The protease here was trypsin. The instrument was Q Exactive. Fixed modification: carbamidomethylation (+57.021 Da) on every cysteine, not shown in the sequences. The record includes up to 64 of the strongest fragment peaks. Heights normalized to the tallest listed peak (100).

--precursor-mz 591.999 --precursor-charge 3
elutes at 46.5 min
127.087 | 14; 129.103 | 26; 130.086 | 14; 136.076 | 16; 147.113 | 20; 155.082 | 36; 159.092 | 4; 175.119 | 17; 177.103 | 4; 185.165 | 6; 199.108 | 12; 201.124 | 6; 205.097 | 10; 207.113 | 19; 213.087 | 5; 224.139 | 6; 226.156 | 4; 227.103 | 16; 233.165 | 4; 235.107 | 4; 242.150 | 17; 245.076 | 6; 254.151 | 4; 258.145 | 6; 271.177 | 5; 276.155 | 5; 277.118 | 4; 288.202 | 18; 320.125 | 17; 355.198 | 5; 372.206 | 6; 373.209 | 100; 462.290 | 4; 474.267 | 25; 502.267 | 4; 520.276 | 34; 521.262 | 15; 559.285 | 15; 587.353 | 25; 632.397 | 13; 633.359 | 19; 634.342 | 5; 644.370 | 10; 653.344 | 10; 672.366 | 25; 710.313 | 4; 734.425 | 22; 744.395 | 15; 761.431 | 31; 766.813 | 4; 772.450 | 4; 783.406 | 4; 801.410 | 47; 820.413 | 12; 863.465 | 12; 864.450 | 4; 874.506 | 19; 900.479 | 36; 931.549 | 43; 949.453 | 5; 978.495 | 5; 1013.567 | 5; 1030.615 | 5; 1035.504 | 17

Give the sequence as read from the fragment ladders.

Given a precursor m/z of 591.999 and a charge of 3+, the neutral mass equals 1772.975 Da.

y ladder (C-terminus first), start = water + proton (19.018):
y1 147.113: +128.095 = K
y2 276.155: +129.042 = E
y3 373.209: +97.054 = P
y4 520.276: +147.067 = F
y5 633.359: +113.083 = L/I
y7 874.506: +241.147 = perhaps L/I + Q (order unknown)
From the last y ion to the intact peptide (MH+): 899.48 = an unresolved gap

b series, N-terminal end first, starting from the mass of a proton (1.007):
b ion 502.267: +501.260 = an unresolved gap
b ion 559.285: +57.018 = G
b ion 672.366: +113.081 = L/I
b ion 801.410: +129.044 = E
b ion 900.479: +99.069 = V
b ion 1013.567: +113.088 = L/I

Joining the ladders at b 1013.567 and y 633.359: 128.06 = Q

The steps fix {501.260}GLEVLQLFPEK, where a mass stands for residues that they leave open. Any L could be I.

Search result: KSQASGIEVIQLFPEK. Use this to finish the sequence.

501.260: KSQAS, 501.255 by calculation
Total: 1772.967 Da calculated, 1772.975 Da from the precursor.

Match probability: 99%
Fragment ions: y1-H2O = 129.103, y1-NH3 = 130.086, y1 = 147.113, b2-NH3 = 199.108, internal PE = 227.103, internal IQ = 242.150, y2-H2O = 258.145, y2 = 276.155, y3-H2O = 355.198, y6-H2O++ = 372.206, y3 = 373.209, a5 = 474.267, b5 = 502.267, y4 = 520.276, b6 = 559.285, y5 = 633.359, a7 = 644.370, b7 = 672.366, y6-NH3 = 744.395, b8-H2O = 783.406, b8 = 801.410, y7 = 874.506, b9 = 900.479, b10 = 1013.567